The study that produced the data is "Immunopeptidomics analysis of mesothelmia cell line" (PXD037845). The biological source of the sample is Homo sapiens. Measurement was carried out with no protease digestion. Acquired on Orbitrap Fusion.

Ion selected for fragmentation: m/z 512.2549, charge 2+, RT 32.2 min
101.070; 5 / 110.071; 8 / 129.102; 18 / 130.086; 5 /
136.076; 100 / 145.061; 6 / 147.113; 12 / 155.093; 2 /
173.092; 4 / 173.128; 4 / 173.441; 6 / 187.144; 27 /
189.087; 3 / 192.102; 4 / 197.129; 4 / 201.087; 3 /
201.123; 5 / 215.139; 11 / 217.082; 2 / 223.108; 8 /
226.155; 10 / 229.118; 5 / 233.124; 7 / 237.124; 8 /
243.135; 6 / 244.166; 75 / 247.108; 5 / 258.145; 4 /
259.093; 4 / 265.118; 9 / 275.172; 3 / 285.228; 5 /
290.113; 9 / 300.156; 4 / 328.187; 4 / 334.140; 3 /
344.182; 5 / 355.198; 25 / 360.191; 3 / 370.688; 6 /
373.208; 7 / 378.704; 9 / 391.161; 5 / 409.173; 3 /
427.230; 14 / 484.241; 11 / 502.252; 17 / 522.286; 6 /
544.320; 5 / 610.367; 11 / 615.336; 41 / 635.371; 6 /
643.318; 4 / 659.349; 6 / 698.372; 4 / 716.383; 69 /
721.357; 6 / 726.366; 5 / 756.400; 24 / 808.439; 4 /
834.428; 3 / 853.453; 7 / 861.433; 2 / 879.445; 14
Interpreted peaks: y1 = 147.113; y2 = 244.166; y3 = 373.208; y4 = 502.252; y5 = 615.336; y6 = 716.383; y7 = 879.445; b2 = 145.061; b4 = 409.173; y1-H2O = 129.102; y1-NH3 = 130.086; y2-H2O = 226.155; y3-H2O = 355.198; y4-H2O = 484.241; y6-H2O = 698.372; y7-H2O = 861.433; b3-H2O = 290.113; b4-H2O = 391.161; internal TL-CO = 187.144; internal TL-H2O = 197.129; internal TL = 215.139; internal YT-CO = 237.124; internal LE = 243.135; internal YT-H2O = 247.108; internal EE = 259.093; internal YT = 265.118; internal TLE = 344.182; imm Y = 136.076
Top candidate: GSYTLEEPK
Chance of being right: 99%
Modified residues: none; Molecular formula: C45H70N10O17; Calculated mass: 1022.4920 Da; Precursor error: +3.1 ppm; Share of listed intensity explained: 71%; Cleavages seen: 7 of 8; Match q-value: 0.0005; Species: Homo sapiens; Observed mass: 1022.495 Da; Order taken from the database: G1-S2